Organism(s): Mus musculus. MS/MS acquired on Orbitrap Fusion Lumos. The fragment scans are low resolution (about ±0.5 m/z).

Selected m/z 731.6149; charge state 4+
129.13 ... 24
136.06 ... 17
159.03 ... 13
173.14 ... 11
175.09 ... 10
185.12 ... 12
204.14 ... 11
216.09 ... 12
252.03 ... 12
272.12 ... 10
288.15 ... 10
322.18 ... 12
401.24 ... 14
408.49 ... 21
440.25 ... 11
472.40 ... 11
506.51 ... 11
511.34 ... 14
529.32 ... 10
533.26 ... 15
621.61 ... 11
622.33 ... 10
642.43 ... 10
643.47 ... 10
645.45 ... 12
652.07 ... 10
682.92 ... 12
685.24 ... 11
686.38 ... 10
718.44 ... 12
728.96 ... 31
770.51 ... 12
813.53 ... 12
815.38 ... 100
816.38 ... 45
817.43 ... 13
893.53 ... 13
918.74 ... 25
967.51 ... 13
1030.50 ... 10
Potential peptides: no reliable match